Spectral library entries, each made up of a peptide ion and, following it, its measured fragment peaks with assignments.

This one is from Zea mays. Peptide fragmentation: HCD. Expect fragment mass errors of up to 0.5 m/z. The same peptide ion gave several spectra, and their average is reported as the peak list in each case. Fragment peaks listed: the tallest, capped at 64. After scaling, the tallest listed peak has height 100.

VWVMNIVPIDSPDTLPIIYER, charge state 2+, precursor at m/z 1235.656
159.1 5 immonium W
175.2 6 y1
200.3 4
228.2 4
246.2 10
258.2 9 a2
286.2 29 b2
287.2 5
327.3 11
345.2 8
354.2 4
359.3 12
385.3 18 b3
413.3 7
426.4 4
430.4 5
441.3 5
453.4 5
458.3 13
467.3 8 y3
468.4 4
484.4 4
486.3 4
512.4 5
513.3 5
514.3 4
516.3 4 b4
531.3 5
540.4 6
557.4 10
580.4 5 y4
585.4 6
599.4 5
612.4 7 b5-H2O
613.4 12 b5-NH3
627.4 7
630.4 9 b5
644.4 11
698.5 11
699.5 5
726.4 16 b6-NH3
727.4 6 b6-NH3+i
743.5 22 b6
744.5 6 b6+i
790.6 22 y6
791.6 6 y6+i
825.5 5 b7-NH3
842.6 8 b7
903.6 5 y7
1004.7 21 y8
1005.7 10 y8+i
1216.7 13 y10
1217.7 8 y10+i
1303.8 36 y11
1304.8 24 y11+i
1305.8 6
1418.8 11 y12
1419.8 8 y12+i
1629.0 100 y14
1629.9 83 y14+i
1631.0 21
1728.1 20 y15
1729.1 18 y15+i
1730.0 5
Confidence in the match: 99%

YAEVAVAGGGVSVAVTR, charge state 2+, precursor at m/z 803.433
129.7 15
136.0 24
147.2 11
175.1 11 y1
201.2 15
207.2 18 a2
209.2 9
235.2 32 b2
276.2 10 y2
300.2 19
364.2 35 b3
365.2 10 b3+i
371.3 17
405.3 9
435.3 19 a4
446.4 11 y4
463.3 12 b4
464.2 9
471.3 9
473.3 21
474.3 13
489.4 13
506.3 12 a5
517.3 13
518.3 10
534.4 23 b5
535.4 9 b5+i
545.5 10 y5
560.5 9
605.4 10 a6
632.5 16 y6
633.4 11 b6
750.0 9
788.6 10 y8
797.8 13
840.7 10
845.6 26 y9
846.6 13 y9+i
855.1 14
902.6 89 y10
903.6 50 y10+i
904.8 26
918.8 48
919.6 15
954.4 41
955.2 18
967.9 9
968.8 25
973.6 100 y11
974.6 68
975.6 14
976.5 8
1072.7 47 y12
1073.7 39 y12+i
1074.7 10
1087.7 15
1088.6 48
1089.6 90
1090.6 35
1131.7 14
1143.7 44 y13
1144.7 33 y13+i
1145.7 8
1242.8 9 y14
Confidence in the match: 99%

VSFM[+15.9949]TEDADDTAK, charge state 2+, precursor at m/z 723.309
147.1 13 y1
187.2 12 b2
199.1 2
201.2 3 y2-NH3
316.2 25 b3-H2O
334.2 10 b3
392.2 7
396.2 4
434.3 21 y4
435.4 5 y4+i
515.7 7
531.4 2 y5-H2O
549.4 14 y5
621.4 19 y11-H2O^2
846.5 10 y8-H2O
864.5 40 y8
865.5 12 y8+i
921.5 3
923.5 3
947.5 18 y9-H2O
965.5 100 y9
966.5 32 y9+i
975.5 5
1019.5 4
1021.6 5
1031.5 3
1048.5 22
1112.5 25 y10
1113.5 9 y10+i
1196.6 4
1259.6 5 y11
1264.6 2
1356.7 3
Confidence in the match: 99%

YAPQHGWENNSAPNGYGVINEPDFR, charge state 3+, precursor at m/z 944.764
129.3 10
136.0 21
173.1 10
201.2 11
212.1 15
227.1 21
269.2 17
298.2 27
301.1 10
322.3 65 y2
323.2 10
381.2 19
387.3 13
397.3 10
399.3 22
404.3 10
509.3 15
517.1 16
534.4 30 y4
535.3 12 y4+i
552.3 11
588.4 10
590.5 10
598.5 27
599.6 23
634.0 12 y11^2 or b11-H2O^2
646.5 30
663.4 11 y5
731.2 14
739.7 31 y13^2
777.4 35 y6
778.5 15 y6+i
849.5 10
890.5 56 y7
891.5 21 y7+i
892.6 11
895.5 35
896.5 15
969.6 10 b8
989.6 13 y8
990.5 10 y8+i
1046.6 66 y9
1047.6 30 y9+i
1104.6 10
1121.8 20
1154.0 13
1194.7 11
1197.6 11 b10
1209.7 13 y10
1266.7 23 y11
1267.7 17 y11+i
1291.7 100
1292.7 49
1337.7 16 b12-H2O
1338.7 13 b12-H2O+i
1355.6 27 b12
1356.7 22 b12+i
1357.6 10
1358.8 11
1362.7 15 y12-H2O
1381.8 10
1477.8 28 y13
1478.8 34
1479.8 11
Confidence in the match: 99%